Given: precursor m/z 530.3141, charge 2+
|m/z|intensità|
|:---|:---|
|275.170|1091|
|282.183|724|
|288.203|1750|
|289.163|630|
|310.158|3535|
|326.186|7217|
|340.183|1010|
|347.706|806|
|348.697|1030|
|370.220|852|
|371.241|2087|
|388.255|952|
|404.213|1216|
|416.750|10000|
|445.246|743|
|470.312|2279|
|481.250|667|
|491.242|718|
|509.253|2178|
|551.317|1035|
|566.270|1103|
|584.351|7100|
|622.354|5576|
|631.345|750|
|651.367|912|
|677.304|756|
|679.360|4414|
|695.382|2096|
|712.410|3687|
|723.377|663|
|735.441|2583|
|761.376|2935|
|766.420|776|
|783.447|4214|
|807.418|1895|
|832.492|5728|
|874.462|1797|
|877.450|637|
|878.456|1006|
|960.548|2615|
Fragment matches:
m/z 416.750: y_8++
m/z 832.492: y_8
m/z 622.354: y_6
m/z 960.548: y_10
m/z 735.441: y_7
m/z 275.170: y_3
m/z 551.317: y_5
m/z 388.255: y_4
m/z 445.246: internal PIAY
m/z 282.183: internal API
Leading candidate: VGAPIAYIGAK, high, 99%
Mods: none
Chemical formula: C50H82N12O13
Calculated mass: 1058.6124 Da
Precursor mass error: +1.1 ppm
Cleavages seen: 7 of 10
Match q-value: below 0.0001
Observed mass: 1058.614 Da

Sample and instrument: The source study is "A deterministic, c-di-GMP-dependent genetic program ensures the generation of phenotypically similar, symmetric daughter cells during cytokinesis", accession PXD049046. Sampled organism(s): Myxococcus xanthus. Recorded for this sample: material: cells; treatment: biotin 100 µM and cephalexin 35 µg/ml; time: 4 h; medium: 1% CTT liquid medium; extract: streptavidin enrichment of biotinylated proteins, on-bead tryptic digest. Protease for the digest: trypsin. How were the spectra acquired? On Orbitrap Exploris 480, using HCD.